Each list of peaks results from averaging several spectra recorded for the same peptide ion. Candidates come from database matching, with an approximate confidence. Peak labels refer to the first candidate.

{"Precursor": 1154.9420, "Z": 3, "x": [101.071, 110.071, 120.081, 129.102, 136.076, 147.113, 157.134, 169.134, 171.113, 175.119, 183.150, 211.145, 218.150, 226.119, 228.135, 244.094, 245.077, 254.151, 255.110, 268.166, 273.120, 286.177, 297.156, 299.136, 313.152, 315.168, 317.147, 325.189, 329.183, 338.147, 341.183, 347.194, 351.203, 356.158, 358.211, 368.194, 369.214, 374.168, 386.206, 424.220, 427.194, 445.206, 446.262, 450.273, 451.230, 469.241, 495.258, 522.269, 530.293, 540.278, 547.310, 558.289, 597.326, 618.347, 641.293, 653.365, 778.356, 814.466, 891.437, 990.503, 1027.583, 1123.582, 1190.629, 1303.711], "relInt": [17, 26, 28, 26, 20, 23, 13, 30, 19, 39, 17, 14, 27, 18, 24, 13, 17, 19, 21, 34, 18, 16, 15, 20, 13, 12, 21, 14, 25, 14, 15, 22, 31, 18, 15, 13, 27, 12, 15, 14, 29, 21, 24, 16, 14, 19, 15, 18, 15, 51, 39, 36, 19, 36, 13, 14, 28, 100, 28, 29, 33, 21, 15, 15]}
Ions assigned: 147.113 is y1 | 218.150 is y2 | 347.194 is y3 | 446.262 is y4 | 547.310 is y5 | 618.347 is y6 | 814.466 is y8 | 1027.583 is y10 | 171.113 is b2 | 228.135 is b3 | 315.168 is b4 | 386.206 is b5 | 558.289 is b7 | 129.102 is y1-H2O | 329.183 is y3-H2O | 297.156 is b4-H2O | 368.194 is b5-H2O | 469.241 is b6-H2O | 540.278 is b7-H2O | 653.365 is b8-H2O | 358.211 is a5 | 530.293 is a7 | 226.119 is int(PAG) | 244.094 is int(EN) | 245.077 is int(DE) | 268.166 is int(PVA) | 273.120 is int(GGSA) | 286.177 is int(TAI) | 317.147 is int(GSAT) | 369.214 is int(PVAT) | 597.326 is int(PVATVE) | 110.071 is H immonium | 120.081 is F immonium
First choice: LGGSATAIFPAGGATGEHLVSLLADENVPVATVEAK
Reliability: 90%
Elemental formula: C153H248N40O51; Calculated monoisotopic mass: 3461.8042 Da; Explained intensity: 58%; Protein match: ATP-dependent 6-phosphofructokinase isozyme 2 (pfkB, P06999); Location: 51-86; Species: Escherichia coli

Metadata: Organism: Escherichia coli. Note that fragmentation was by HCD.